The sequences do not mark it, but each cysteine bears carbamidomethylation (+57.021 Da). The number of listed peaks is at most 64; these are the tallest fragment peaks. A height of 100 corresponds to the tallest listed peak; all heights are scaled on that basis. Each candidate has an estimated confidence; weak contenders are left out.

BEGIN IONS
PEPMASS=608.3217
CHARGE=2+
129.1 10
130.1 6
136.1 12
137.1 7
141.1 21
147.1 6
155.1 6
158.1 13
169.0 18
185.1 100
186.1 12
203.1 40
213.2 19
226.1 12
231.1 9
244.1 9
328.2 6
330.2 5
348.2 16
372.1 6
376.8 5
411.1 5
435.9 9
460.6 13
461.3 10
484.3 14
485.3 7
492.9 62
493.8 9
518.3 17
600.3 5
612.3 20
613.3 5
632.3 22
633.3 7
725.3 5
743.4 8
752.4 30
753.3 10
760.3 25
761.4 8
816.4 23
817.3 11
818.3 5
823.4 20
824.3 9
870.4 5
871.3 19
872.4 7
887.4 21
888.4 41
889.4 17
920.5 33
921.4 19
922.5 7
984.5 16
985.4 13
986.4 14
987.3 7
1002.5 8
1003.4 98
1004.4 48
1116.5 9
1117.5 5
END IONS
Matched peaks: 348.2 (y(2) +YR[Label:13C(6)15N(4)]), 461.3 (y(3) +L), 518.3 (y(4) +G), 632.3 (y(5) +N), 760.3 (y(6) +Q), 888.4 (y(7) +Q), 1003.4 (y(8) +D), 1116.5 (y(9) +I), 213.2 (b(2) +VI), 328.2 (b(3) +D), 330.2 (y(2)-H2O), 743.4 (y(6)-NH3), 870.4 (y(7)-H2O), 185.1 (y(1) or a(2)), 136.1 (imm. Y), 633.3 (y(5) 13C), 761.4 (y(6) 13C), 889.4 (y(7) 13C), 1004.4 (y(8) 13C), 1117.5 (y(9) 13C)
Hits:
  VIDQQNGLYR[Label:13C(6)15N(4)] [0.99]
Mods: a heavy SILAC label on R10 | Molecular formula: C46[13C]6H84N12[15N]4O17 | Share of listed intensity explained: 44% | Organism: Homo sapiens | Order taken from the database: Y9-R10

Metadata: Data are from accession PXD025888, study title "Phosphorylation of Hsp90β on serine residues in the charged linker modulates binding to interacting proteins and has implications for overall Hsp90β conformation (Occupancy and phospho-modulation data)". Taxonomy: Homo sapiens. The experiment used Orbitrap Fusion as its mass spectrometer. Fragment tolerance: 0.5 m/z.